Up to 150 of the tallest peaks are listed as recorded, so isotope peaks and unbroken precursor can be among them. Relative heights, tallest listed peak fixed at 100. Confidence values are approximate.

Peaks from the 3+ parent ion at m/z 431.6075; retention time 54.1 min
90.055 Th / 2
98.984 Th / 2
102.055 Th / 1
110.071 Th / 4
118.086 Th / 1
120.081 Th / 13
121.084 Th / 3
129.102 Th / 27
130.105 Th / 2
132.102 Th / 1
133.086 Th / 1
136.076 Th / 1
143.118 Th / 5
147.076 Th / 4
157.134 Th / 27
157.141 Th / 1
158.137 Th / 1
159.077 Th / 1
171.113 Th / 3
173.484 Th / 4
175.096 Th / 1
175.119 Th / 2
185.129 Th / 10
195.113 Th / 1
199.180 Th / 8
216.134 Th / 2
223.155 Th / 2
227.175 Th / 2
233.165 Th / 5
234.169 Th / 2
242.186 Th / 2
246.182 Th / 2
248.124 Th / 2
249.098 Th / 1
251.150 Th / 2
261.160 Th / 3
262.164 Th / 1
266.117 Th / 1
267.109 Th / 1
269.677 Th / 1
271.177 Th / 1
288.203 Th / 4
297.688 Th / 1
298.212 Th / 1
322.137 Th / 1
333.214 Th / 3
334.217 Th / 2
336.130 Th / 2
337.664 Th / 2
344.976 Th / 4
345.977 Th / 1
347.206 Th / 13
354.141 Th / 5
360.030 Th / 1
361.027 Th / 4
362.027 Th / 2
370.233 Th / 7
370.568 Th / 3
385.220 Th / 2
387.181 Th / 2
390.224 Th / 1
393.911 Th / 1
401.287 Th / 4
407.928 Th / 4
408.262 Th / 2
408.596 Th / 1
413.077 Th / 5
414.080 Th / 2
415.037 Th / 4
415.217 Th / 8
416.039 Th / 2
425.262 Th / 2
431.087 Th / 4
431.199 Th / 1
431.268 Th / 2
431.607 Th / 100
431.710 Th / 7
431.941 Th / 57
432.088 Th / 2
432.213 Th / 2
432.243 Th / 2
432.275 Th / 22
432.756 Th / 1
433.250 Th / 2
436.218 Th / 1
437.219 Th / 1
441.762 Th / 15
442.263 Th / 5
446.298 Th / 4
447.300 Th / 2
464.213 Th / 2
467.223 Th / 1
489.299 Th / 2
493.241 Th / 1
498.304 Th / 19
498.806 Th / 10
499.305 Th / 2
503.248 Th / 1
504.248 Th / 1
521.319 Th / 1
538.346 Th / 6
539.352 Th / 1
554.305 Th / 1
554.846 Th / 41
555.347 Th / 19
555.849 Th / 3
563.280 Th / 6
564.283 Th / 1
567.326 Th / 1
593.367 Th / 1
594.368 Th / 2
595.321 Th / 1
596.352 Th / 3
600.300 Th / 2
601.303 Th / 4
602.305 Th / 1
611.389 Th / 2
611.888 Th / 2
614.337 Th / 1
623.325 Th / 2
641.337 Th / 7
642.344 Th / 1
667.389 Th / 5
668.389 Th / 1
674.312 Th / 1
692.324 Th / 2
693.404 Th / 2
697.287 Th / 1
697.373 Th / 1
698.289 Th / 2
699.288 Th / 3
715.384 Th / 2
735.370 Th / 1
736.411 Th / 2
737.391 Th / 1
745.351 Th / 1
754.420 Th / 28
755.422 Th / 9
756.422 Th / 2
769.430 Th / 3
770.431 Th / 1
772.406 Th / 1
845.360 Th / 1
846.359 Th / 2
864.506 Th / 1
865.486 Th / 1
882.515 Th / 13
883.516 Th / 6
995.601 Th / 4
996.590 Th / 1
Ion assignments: 132.102 [y_1 +L]; 288.203 [y_2 +R]; 401.287 [y_3 +I]; 538.346 [y_4 +H]; 269.677 [y_4^2]; 667.389 [y_5 +E]; 754.420 [y_6 +S]; 882.515 [y_7 +K]; 441.762 [y_7^2]; 995.601 [y_8 +L]; 498.304 [y_8^2]; 554.846 [y_9^2 +I]; 370.233 [y_9^3]; 611.389 [y_10^2 +L]; 407.928 [y_10^3]; 185.129 [b_2 +AL]; 298.212 [b_3 +I]; 271.177 [y_2-NH3]; 521.319 [y_4-NH3]; 736.411 [y_6-H2O]; 737.391 [y_6-NH3]; 864.506 [y_7-H2O]; 865.486 [y_7-NH3]; 433.250 [y_7-NH3^2]; 489.299 [y_8-H2O^2]; 157.134 [a_2]; 431.607 [precursor^3]; 199.180 [int(LI-CO)]; 216.134 [int(KS)]; 223.155 [int(HI-CO)]; 227.175 [int(LI)]; 242.186 [int(LK)]; 249.098 [int(EH-H2O)]; 251.150 [int(HI)]; 267.109 [int(EH)]; 336.130 [int(SEH-H2O)]; 354.141 [int(SEH)]; 467.223 [int(SEHI)]; 102.055 [immonium E]; 110.071 [immonium H]; 158.137 [a_2 isotope]; 370.568 [y_9^3 isotope]; 408.262 [y_10^3 isotope]; 408.596 [y_10^3 2nd isotope]; 431.941 [precursor^3 isotope]; 442.263 [y_7^2 isotope]; 498.806 [y_8^2 isotope]; 499.305 [y_8^2 2nd isotope]; 539.352 [y_4 isotope]; 555.347 [y_9^2 isotope]; 555.849 [y_9^2 2nd isotope]; 611.888 [y_10^2 isotope]; 668.389 [y_5 isotope]; 755.422 [y_6 isotope]; 756.422 [y_6 2nd isotope]; 883.516 [y_7 isotope]
Best match: ALILKSEHIRL, 99%
Formula: C59H105N17O15; Calculated mass: 1291.7976 Da; Precursor error: +2.4 ppm; Species: Homo sapiens; Measured neutral mass: 1291.801 Da

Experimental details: This sample is of Homo sapiens origin. Conditions of this sample: run type: fraction series; strain: SK-N-MC expressing HLA-A*02:01; material: cells; health: Ewing sarcoma; treatment: interferon gamma; dose: 100 IU/mL; time: 24 h; extract: HLA class I peptides (bb7.2 immunoprecipitation); fraction: 3. No protease was used to prepare these peptides. For these measurements the instrument was Orbitrap Fusion and fragmentation was done by HCD.